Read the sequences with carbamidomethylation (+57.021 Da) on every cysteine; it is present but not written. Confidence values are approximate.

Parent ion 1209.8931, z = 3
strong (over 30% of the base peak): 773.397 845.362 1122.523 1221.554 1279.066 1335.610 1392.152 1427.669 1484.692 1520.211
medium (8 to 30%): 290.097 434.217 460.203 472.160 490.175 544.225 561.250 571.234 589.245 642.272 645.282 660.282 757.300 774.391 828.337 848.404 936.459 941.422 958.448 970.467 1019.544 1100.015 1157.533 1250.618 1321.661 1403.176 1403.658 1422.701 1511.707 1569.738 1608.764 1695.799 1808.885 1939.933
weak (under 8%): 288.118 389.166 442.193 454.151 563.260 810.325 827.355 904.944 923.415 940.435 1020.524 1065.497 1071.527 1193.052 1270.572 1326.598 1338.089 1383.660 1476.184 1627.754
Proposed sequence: AESSDVANAILDGADCVMLSGETAKGEYPLECVR, probability 99%
Molecular formula: C150H243N41O57S3
Theoretical neutral mass: 3626.6539 Da
Error: +1.0 ppm
Bonds covered: 25 of 33
Measured neutral mass: 3626.657 Da
Assigned peaks: b3 (288.118), int(SSD) (290.097), int(SSDV) (389.166), y3 (434.217), b5 (490.175), a6 (561.250), y4 (563.260), b6-H2O (571.234), b6 (589.245), b7-H2O (642.272), b7 (660.282), b8-NH3 (757.300), y6 (773.397), b9-H2O (827.355), b9-NH3 (828.337), b9 (845.362), y15++ (848.404), y16++ (904.944), y7 (936.459), b10-H2O (940.435), b10-NH3 (941.422), b10 (958.448), y17++ (970.467), y8 (1065.497), b11 (1071.527), y19++ (1100.015), y9 (1122.523), y20++ (1157.533), y21++ (1193.052), y22++ (1221.554), y10 (1250.618), y23++ (1279.066), y11 (1321.661), y24-H2O++ (1326.598), y24++ (1335.610), b27-NH3++ (1338.089), y25++ (1392.152), y12 (1422.701), y26++ (1427.669), y27-NH3++ (1476.184), y27++ (1484.692), y28-NH3++ (1511.707), y28++ (1520.211), y29++ (1569.738), y14 (1608.764), y15 (1695.799), y16 (1808.885), y17 (1939.933)

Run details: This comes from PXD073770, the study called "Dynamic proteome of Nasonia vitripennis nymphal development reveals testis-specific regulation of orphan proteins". The sample originates from Nasonia vitripennis. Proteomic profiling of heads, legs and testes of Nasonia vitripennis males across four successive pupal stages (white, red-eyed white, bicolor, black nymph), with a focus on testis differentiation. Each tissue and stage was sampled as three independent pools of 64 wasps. Proteins were subjected to digestion with trypsin. The experiment used Q Exactive HF as its mass spectrometer.